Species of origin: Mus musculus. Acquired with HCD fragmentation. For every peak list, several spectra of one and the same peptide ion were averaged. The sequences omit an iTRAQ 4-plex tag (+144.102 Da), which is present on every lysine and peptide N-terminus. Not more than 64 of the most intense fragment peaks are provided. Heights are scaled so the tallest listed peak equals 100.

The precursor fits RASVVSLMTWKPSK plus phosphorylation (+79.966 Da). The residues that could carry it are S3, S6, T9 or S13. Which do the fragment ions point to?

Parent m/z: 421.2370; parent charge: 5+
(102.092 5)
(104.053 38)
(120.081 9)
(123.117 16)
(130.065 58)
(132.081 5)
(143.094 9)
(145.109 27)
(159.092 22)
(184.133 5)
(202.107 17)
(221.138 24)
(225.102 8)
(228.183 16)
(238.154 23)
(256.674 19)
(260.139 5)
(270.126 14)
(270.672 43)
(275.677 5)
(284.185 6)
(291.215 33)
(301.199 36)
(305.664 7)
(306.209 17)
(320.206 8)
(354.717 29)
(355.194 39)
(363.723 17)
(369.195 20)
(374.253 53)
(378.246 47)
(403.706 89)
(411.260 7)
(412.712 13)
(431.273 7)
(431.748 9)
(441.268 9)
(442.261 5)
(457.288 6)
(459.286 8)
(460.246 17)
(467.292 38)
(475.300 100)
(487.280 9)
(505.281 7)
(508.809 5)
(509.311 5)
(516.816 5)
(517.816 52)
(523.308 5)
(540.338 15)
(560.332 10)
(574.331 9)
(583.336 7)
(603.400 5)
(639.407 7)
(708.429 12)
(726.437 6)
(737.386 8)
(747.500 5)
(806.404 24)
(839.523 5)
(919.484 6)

With the modification at S3, the peptide reads RAS(ph)VVSLMTWKPSK. b(3)++ at 270.126, b(5)++ at 369.195 and b(5) at 737.386 can be explained by S3 but not by S6. The evidence from b(3)++ at 270.126, b(5)++ at 369.195 and y(6)++ at 517.816 fits S3 and not T9. Placement on S3 fits y(4)++ at 374.253, y(3) at 475.300 and y(6)++ at 517.816; placement on S13 does not.

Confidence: 99%
Assignments: 291.215 is y(1); 378.246 is y(2); 475.300 is y(3); 238.154 is y(3)++; 747.500 is y(4); 374.253 is y(4)++; 467.292 is y(5)++; 517.816 is y(6)++; 583.336 is y(7)++; 270.126 is b(3)++; 737.386 is b(5); 369.195 is b(5)++; 412.712 is b(6)++; 457.288 is y(3)-H2O; 508.809 is y(6)-H2O++; 574.331 is y(7)-H2O++; 441.268 is b(3)-H3PO4; 221.138 is b(3)-H3PO4++; 540.338 is b(4)-H3PO4; 270.672 is b(4)-H3PO4++; 639.407 is b(5)-H3PO4; 320.206 is b(5)-H3PO4++; 726.437 is b(6)-H3PO4; 806.404 is b(6)-H2O; 363.723 is b(6)-H3PO4++; 403.706 is b(6)-H2O++; 839.523 is b(7)-H3PO4; 919.484 is b(7)-H2O; 460.246 is b(7)-H2O++; 459.286 is internal WK; 560.332 is internal TWK; 104.053 is Imm-M; 159.092 is Imm-W; 145.109 is cleaved tag; 509.311 is y(6)-H2O++ M+1